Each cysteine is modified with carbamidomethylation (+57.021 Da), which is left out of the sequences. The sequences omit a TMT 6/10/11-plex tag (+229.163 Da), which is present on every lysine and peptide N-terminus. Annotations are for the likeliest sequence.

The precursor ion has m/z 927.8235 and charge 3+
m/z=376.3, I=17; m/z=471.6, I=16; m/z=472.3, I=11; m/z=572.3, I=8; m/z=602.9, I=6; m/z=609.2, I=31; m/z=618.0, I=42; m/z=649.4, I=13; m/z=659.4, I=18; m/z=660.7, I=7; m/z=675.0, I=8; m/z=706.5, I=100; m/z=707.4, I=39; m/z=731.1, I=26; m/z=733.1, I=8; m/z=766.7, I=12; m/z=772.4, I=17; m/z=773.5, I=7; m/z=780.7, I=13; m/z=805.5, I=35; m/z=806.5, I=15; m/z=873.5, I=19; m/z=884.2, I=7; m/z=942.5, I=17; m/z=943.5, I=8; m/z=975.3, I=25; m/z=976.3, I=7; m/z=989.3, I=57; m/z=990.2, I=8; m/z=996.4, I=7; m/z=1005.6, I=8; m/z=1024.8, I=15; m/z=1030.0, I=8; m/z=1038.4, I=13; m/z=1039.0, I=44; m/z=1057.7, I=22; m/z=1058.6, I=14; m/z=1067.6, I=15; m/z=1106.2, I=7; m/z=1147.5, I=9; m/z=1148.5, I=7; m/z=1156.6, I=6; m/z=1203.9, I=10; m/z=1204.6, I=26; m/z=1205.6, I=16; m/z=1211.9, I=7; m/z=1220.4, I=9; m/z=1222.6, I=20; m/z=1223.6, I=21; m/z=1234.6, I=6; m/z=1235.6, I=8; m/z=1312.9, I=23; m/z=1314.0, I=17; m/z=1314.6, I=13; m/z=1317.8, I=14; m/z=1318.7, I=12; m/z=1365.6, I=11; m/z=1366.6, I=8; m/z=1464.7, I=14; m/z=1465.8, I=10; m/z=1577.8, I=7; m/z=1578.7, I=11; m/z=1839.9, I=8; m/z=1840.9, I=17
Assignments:
376.3: y1 +K
649.4: y3 +CL
706.5: y4 +G
805.5: y5 +V
942.5: y6 +H
1057.7: y7 +D
1204.6: y8 +F
602.9: y8++
1317.8: y9 +L
1156.6: y18++
1220.4: y19++ +Q
572.3: b3 +LQT
659.4: b4 +S
772.4: b5 +L
873.5: b6 +T
1234.6: b9 +CNS
618.0: b9++
1365.6: b10 +M
1464.7: b11 +V
733.1: b11++
1577.8: b12 +L
1839.9: b14 +FD
989.3: b15++ +H
1038.4: b16++ +V
1203.9: b19++ +GCL
996.4: y15-H2O++
780.7: b12-H2O++
1005.6: y15++ or a7
1147.5: b8 or b18++
707.4: y4 isotope
773.5: b5 isotope
806.5: y5 isotope
943.5: y6 isotope
1058.6: y7 isotope
1205.6: y8 isotope
1318.7: y9 isotope
1366.6: b10 isotope
1465.8: b11 isotope
Sequence: LQTSLTCNSMVLFDHVGCLK - 99%
Elemental formula: C115[13C]8H203N29[15N]2O35S3; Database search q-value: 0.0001; Neutral mass: 2780.449 Da

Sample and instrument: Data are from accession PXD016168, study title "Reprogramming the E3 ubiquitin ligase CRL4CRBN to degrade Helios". The sample material stems from Homo sapiens. Recorded for this sample: run type: fraction series; strain: Jurkat; material: cells; health: T-cell acute lymphoblastic leukemia cell line; time: 4 hours; tmt channels: vehicle (DMSO) x3, ALV1 1 µM, ALV2 1 µM; fraction: 3. The proteins were cleaved with trypsin. The measurements used Orbitrap Fusion Lumos as the mass spectrometer and CID for fragmentation. The fragment scans are low resolution (about ±0.5 m/z).